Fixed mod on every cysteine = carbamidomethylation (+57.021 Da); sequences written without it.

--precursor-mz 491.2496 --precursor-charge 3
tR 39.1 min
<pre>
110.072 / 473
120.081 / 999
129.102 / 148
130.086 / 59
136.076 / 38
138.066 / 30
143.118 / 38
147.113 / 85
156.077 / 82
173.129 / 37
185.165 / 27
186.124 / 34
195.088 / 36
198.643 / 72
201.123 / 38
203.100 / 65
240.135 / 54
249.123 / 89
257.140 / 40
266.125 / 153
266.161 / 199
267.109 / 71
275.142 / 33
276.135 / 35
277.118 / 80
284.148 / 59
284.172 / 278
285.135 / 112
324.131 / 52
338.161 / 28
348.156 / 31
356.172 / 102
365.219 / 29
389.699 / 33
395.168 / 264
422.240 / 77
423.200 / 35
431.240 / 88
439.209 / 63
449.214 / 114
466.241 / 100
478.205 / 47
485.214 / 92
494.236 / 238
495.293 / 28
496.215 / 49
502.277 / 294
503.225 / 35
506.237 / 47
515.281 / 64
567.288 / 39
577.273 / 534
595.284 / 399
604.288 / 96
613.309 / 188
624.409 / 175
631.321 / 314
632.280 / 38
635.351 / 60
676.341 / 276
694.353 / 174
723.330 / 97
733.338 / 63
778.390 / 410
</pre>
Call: AGHEVTVFEAFHK [high]
Calculated monoisotopic mass: 1470.7256 Da; Measured neutral mass: 1470.727 Da
Matched peaks:
- 110.07: Imm-H
- 120.08: Imm-F
- 129.10: y1-H2O
- 130.09: y1-NH3
- 147.11: y1
- 173.13: int. VT-CO
- 195.09: int. GH
- 201.12: int. VT
- 249.12: int. FE-CO
- 257.14: int. FH-CO
- 266.13: b3
- 266.16: y2-H2O
- 267.11: int. HE
- 277.12: int. FE
- 284.17: y2
- 285.14: int. FH
- 324.13: int. GHE
- 348.16: int. FEA
- 356.17: int. AFH
- 389.70: y6++
- 395.17: b4
- 423.20: int. GHEV
- 431.24: y3
- 466.24: a5
- 485.21: int. EAFH
- 494.24: b5
- 502.28: y4
- 567.29: a6
- 577.27: b6-H2O
- 595.28: b6
- 613.31: y5-H2O
- 631.32: y5
- 676.34: b7-H2O
- 694.35: b7
- 778.39: y6

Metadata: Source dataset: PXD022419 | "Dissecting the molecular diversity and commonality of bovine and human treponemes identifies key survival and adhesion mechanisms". Conditions of this sample: organism: Treponema phagedenis; material: cell pellet. The digestion used trypsin. The instrument used was Q Exactive.